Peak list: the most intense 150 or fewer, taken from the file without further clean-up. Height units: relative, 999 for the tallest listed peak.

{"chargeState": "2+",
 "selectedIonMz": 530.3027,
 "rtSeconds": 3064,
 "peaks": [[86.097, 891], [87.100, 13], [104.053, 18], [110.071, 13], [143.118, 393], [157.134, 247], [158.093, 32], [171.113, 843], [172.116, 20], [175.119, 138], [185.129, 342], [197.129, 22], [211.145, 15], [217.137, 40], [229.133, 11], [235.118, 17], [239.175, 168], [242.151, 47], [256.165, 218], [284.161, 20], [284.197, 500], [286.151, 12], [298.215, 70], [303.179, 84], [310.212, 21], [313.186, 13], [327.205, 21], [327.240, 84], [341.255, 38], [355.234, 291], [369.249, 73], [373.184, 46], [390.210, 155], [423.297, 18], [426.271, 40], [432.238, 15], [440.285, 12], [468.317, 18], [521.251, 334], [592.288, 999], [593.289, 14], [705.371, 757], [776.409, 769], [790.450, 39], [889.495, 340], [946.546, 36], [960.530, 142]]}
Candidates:
* VALAIAMSGAR (confident)
Precursor mass error: +0.2 ppm
Matched intensity: 93%
Bond coverage: 9 of 10
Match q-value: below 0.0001
Stretches of unproven order: G9-A10
Peaks accounted for:
- y_6, 592.288
- immonium L/I, 86.097
- b_2, 171.113
- y_8, 776.409
- y_7, 705.371
- b_3, 284.197
- a_2, 143.118
- internal AL, 185.129
- y_9, 889.495
- y_5, 521.251
- b_4, 355.234
- internal AL-CO, 157.134
- internal ALA, 256.165
- y_4, 390.210
- y_10, 960.530
- y_1, 175.119
- y_3, 303.179
- a_4, 327.240
- internal ALAI, 369.249
- internal LAI, 298.215
- y_4-NH3, 373.184
- y_1-NH3, 158.093
- b_2 13C, 172.116
- b_5, 468.317
- immonium M, 104.053
- y_6 13C, 593.289
- immonium L/I 13C, 87.100
- y_3-NH3, 286.151
- y_2-NH3, 229.133

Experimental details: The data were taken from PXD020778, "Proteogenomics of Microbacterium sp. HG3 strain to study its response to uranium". The material is from Microbacterium sp. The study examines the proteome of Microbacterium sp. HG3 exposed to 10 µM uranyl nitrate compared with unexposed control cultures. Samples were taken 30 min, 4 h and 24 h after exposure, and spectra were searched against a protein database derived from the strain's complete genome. Experimental condition: strain: HG3. Proteins were subjected to digestion with trypsin. MS instrument: Q Exactive HF.